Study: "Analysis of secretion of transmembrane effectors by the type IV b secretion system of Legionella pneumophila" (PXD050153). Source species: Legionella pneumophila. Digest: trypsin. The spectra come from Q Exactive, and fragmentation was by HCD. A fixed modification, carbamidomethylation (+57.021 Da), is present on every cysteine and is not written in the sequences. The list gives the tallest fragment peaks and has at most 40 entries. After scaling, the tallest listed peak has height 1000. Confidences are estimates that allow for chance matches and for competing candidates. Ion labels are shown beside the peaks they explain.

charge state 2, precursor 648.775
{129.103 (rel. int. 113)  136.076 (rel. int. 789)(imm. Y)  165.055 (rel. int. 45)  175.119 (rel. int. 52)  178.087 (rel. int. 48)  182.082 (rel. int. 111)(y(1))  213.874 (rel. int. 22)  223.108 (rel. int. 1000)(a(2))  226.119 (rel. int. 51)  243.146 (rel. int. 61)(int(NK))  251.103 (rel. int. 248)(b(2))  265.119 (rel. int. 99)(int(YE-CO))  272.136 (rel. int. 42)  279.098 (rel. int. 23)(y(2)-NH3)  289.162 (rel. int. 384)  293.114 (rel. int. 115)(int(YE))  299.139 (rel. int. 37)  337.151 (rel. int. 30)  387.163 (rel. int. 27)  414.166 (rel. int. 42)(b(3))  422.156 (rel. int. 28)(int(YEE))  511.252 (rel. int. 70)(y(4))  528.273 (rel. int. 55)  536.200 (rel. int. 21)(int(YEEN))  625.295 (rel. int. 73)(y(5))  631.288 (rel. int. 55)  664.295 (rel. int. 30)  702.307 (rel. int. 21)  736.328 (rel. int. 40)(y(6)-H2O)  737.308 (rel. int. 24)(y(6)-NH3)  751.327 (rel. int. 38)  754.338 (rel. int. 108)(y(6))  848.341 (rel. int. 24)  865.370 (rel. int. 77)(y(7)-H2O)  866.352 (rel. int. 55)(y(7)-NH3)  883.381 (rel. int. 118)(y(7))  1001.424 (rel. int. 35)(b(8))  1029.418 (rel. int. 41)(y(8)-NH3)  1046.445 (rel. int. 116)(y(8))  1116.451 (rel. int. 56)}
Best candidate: SYYEENKSNY
Estimated confidence: very high, 99%
Not ruled out: -
Modifications: none | Molecular formula: C57H77N13O22 | Calculated mass: 1295.5306 Da | Explained intensity: 74% | Bonds covered: 7 of 9 | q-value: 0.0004 | Neutral mass: 1295.535 Da | Order not fixed by the main ion series: S1-Y2, K7-S8